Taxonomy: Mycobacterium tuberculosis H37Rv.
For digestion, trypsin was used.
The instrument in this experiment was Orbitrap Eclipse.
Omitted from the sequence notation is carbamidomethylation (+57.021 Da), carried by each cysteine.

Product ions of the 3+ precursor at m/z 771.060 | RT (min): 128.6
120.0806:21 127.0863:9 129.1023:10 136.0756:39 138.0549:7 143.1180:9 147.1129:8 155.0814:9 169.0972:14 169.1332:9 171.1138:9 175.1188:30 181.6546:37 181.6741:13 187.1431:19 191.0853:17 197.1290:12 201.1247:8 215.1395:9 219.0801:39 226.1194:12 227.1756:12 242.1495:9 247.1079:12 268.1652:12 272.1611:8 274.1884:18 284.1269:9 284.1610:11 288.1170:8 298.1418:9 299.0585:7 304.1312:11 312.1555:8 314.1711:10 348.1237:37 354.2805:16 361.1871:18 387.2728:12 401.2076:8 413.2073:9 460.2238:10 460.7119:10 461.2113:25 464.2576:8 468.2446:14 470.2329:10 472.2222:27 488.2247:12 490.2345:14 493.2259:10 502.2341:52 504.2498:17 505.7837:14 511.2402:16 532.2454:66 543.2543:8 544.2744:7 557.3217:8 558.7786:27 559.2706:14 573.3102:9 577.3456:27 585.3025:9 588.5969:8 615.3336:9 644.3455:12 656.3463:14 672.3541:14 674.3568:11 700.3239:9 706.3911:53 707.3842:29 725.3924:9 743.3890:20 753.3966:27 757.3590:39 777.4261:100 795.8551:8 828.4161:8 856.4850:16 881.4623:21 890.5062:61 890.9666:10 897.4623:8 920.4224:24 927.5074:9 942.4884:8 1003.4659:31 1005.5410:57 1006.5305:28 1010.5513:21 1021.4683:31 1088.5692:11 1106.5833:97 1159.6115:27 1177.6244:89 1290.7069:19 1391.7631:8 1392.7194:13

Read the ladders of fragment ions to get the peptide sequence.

For precursor m/z 771.060 and charge 3+: neutral mass 2310.158 Da.

y series, C-terminal end first, starting from the mass of water plus a proton (19.018):
y1 175.1188: +156.1010 = R
y2 274.1884: +99.0696 = V
y3 387.2728: +113.0844 = L/I
y4 577.3456: +190.0728 = W(+3.99)
y5 706.3911: +129.0455 = E
y6 777.4261: +71.0350 = A
y7 890.5062: +113.0801 = L/I
y8 1005.5410: +115.0348 = D
y9 1106.5833: +101.0423 = T
y10 1177.6244: +71.0411 = A
y11 1290.7069: +113.0825 = L/I
y12 1391.7631: +101.0562 = T
MH+ exceeds the last y ion by 919.40, corresponding to a stretch that the mass alone does not identify

b series from the N-terminal end, starting value H+ (1.007):
b2 219.0801: +218.0728 = a gap that fits A + M(+15.99), or M + S (order open)
b3 348.1237: +129.0436 = E
b4 461.2113: +113.0876 = L/I
b5 532.2454: +71.0341 = A
b? 757.3590: +225.1136 = a gap that fits P + Q (order open)
b? 920.4224: +163.0634 = Y
b? 1021.4683: +101.0459 = T

Together the steps give {218.0728}ELA{225.1136}YTLATDLAEW(kyn)LVR, with each open stretch written as its mass. Each L may be isoleucine.

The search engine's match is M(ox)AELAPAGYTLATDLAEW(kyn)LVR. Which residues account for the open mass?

218.0728 = M(ox)A (calculated 218.073)
225.1136 = PAG (calculated 225.111)
Its calculated mass is 2310.157 Da, and the precursor gives 2310.158.

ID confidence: very likely
Fragment matches: 136.0756 -> Y immonium, 155.0814 -> b2-CH4SO, 169.0972 -> int. AP, 175.1188 -> y1, 187.1431 -> int. TL-CO, 191.0853 -> a2, 197.1290 -> int. TL-H2O, 215.1395 -> int. TL, 219.0801 -> b2, 226.1194 -> int. PAG, 274.1884 -> y2, 284.1269 -> b3-CH4SO, 314.1711 -> int. AEL, 348.1237 -> b3, 387.2728 -> y3, 401.2076 -> int. LATD, 461.2113 -> b4, 468.2446 -> b5-CH4SO, 490.2345 -> int. PAGYT, 504.2498 -> a5, 532.2454 -> b5, 577.3456 -> y4, 706.3911 -> y5, 757.3590 -> b8, 777.4261 -> y6, 881.4623 -> y16-H2O²⁺, 890.5062 -> y7, 920.4224 -> b9, 1003.4659 -> b10-H2O, 1005.5410 -> y8, 1021.4683 -> b10, 1088.5692 -> y9-H2O, 1106.5833 -> y9, 1159.6115 -> y10-H2O, 1177.6244 -> y10, 1290.7069 -> y11, 1391.7631 -> y12